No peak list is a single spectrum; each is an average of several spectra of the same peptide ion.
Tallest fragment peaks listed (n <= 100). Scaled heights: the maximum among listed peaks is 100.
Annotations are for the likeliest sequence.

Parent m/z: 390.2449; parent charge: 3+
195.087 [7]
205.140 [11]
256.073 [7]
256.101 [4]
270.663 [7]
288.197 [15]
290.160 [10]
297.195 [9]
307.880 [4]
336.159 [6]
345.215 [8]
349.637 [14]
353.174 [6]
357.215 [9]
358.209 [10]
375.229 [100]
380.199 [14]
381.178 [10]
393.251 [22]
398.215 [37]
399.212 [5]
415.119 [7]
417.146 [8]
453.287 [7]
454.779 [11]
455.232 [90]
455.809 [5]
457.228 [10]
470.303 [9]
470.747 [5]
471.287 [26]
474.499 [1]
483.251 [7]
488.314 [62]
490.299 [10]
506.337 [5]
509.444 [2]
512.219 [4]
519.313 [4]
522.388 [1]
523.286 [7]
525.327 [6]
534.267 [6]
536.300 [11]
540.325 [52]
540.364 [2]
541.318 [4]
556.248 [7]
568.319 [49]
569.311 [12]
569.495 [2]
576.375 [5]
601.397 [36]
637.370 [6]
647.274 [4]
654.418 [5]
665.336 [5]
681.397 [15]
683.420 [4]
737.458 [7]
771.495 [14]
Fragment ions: 288.197 y2 +IR, 375.229 y3 +S, 488.314 y4 +L, 601.397 y5 +I, 771.495 y7 +GL, 454.779 y8(2+) +H, 398.215 b3 +FIH, 455.232 b4 +G, 568.319 b5 +L, 681.397 b6 +I, 357.215 y3-H2O, 358.209 y3-NH3, 470.303 y4-H2O, 471.287 y4-NH3, 380.199 b3-H2O, 540.325 a5, 195.087 int HG, 399.212 b3+i
Suggested sequence: FIHGLILSIR
Match confidence: 99%
Backbone bonds with an ion: 7 of 9

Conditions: Sample source (organism): Zea mays. The spectra were recorded with CID fragmentation.